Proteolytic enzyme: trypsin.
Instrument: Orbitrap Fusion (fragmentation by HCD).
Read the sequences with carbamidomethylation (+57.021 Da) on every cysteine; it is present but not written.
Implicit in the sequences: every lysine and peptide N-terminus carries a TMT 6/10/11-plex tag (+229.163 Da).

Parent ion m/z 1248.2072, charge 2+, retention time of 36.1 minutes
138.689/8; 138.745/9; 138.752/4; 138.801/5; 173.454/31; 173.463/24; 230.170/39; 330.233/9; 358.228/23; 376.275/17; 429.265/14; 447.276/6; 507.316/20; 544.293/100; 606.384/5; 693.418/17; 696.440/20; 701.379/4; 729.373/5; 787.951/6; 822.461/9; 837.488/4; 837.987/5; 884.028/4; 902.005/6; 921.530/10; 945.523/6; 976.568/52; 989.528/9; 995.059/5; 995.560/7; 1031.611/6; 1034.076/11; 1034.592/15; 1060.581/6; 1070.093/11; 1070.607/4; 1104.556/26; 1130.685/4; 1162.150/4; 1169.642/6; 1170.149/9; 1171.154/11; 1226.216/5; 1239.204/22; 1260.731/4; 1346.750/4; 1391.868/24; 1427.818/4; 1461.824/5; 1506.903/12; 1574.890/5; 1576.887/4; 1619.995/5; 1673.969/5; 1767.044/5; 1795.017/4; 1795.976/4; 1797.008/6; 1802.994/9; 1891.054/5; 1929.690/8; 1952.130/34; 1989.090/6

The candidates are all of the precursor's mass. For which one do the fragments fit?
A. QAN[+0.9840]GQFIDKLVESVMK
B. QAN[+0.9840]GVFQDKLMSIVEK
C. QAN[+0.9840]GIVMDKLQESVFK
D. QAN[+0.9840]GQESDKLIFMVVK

Answer: A
The b and y ions that match come to 32 for A, 8 for B, 8 for C and 12 for D.

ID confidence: 0.99
Assigned peaks: y1 376.275, y2 507.316, y3 606.384, y4 693.418, y5 822.461, y6 921.530, y8 1391.868, y8^2+ 696.440, y9 1506.903, y10 1619.995, y11 1767.044, y11^2+ 884.028, y13 1952.130, y13^2+ 976.568, y14^2+ 1034.076, b1 358.228, b2 429.265, b3 544.293, b5 729.373, b7 989.528, b8 1104.556, b9 1461.824, b10 1574.890, b10^2+ 787.951, b11 1673.969, b11^2+ 837.488, b12 1802.994, b12^2+ 902.005, b13^2+ 945.523, b14 1989.090, b14^2+ 995.059, b15^2+ 1060.581, a1 330.233, a5 701.379, p-H2O^2+ 1239.204, whole tag 230.170, b11^2+ M+1 837.987, b14^2+ M+1 995.560